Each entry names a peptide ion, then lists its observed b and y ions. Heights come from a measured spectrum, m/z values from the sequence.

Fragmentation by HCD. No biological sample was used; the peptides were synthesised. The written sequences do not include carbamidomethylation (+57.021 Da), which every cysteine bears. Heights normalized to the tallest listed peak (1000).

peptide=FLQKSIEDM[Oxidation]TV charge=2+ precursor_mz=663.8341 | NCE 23
```text
m/z: 219.1339 | y: 850 | label: y2
m/z: 261.1598 | y: 810 | label: b2
m/z: 366.1693 | y: 180 | label: y3
m/z: 389.2183 | y: 420 | label: b3
m/z: 481.1963 | y: 370 | label: y4
m/z: 554.7708 | y: 870 | label: b9^2+
m/z: 605.2946 | y: 1000 | label: b10^2+
m/z: 717.4294 | y: 320 | label: b6
m/z: 846.4720 | y: 680 | label: b7
m/z: 938.4500 | y: 280 | label: y8
m/z: 961.4989 | y: 510 | label: b8
m/z: 1066.5085 | y: 840 | label: y9
m/z: 1108.5343 | y: 830 | label: b9
```

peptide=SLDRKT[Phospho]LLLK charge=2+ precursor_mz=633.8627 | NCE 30
```text
m/z: 147.1128 | y: 760 | label: y1
m/z: 201.1234 | y: 70 | label: b2
m/z: 260.1969 | y: 1000 | label: y2
m/z: 316.1503 | y: 50 | label: b3
m/z: 373.2809 | y: 250 | label: y3
m/z: 472.2514 | y: 120 | label: b4
m/z: 476.2912 | y: 370 | label: y7^2+
m/z: 486.3650 | y: 430 | label: y4
m/z: 504.2679 | y: 200 | label: b8^2+
m/z: 533.8046 | y: 50 | label: y8^2+
m/z: 560.8099 | y: 260 | label: b9^2+
m/z: 600.3464 | y: 860 | label: b5
m/z: 894.4445 | y: 60 | label: b7
m/z: 951.5751 | y: 60 | label: y7
m/z: 1007.5285 | y: 550 | label: b8
m/z: 1120.6125 | y: 370 | label: b9
```

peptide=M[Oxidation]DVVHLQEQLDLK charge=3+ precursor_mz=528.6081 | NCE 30
```text
m/z: 147.1128 | y: 330 | label: y1
m/z: 260.1969 | y: 1000 | label: y2
m/z: 263.0696 | y: 160 | label: b2
m/z: 299.6363 | y: 20 | label: b5^2+
m/z: 356.1783 | y: 10 | label: b6^2+
m/z: 362.1380 | y: 140 | label: b3
m/z: 375.2238 | y: 110 | label: y3
m/z: 420.2076 | y: 10 | label: b7^2+
m/z: 461.2065 | y: 40 | label: b4
m/z: 484.7289 | y: 50 | label: b8^2+
m/z: 488.3079 | y: 150 | label: y4
m/z: 493.7795 | y: 40 | label: y8^2+
m/z: 548.7582 | y: 40 | label: b9^2+
m/z: 562.3090 | y: 380 | label: y9^2+
m/z: 598.2654 | y: 90 | label: b5
m/z: 611.8431 | y: 360 | label: y10^2+
m/z: 616.3665 | y: 140 | label: y5
m/z: 661.3774 | y: 270 | label: y11^2+
m/z: 711.3494 | y: 50 | label: b6
m/z: 718.8908 | y: 320 | label: y12^2+
m/z: 745.4091 | y: 280 | label: y6
m/z: 839.4080 | y: 60 | label: b7
m/z: 873.4677 | y: 230 | label: y7
m/z: 968.4506 | y: 50 | label: b8
m/z: 986.5517 | y: 190 | label: y8
m/z: 1096.5092 | y: 20 | label: b9
m/z: 1123.6106 | y: 50 | label: y9
```

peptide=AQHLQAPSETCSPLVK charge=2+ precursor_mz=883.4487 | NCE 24
```text
m/z: 147.1128 | y: 345 | label: y1
m/z: 246.1812 | y: 57 | label: y2
m/z: 337.1619 | y: 425 | label: b3
m/z: 450.2459 | y: 437 | label: b4
m/z: 456.3181 | y: 149 | label: y4
m/z: 543.3501 | y: 46 | label: y5
m/z: 578.3045 | y: 437 | label: b5
m/z: 649.3416 | y: 736 | label: b6
m/z: 760.8618 | y: 92 | label: b14^2+
m/z: 783.9009 | y: 977 | label: y14^2+
m/z: 804.4284 | y: 80 | label: y7
m/z: 810.3959 | y: 103 | label: b15^2+
m/z: 933.4710 | y: 57 | label: y8
m/z: 962.4690 | y: 184 | label: b9
m/z: 1117.5558 | y: 1000 | label: y10
m/z: 1188.5929 | y: 506 | label: y11
m/z: 1310.5793 | y: 103 | label: b12
m/z: 1316.6515 | y: 437 | label: y12
m/z: 1429.7356 | y: 253 | label: y13
m/z: 1566.7944 | y: 46 | label: y14
```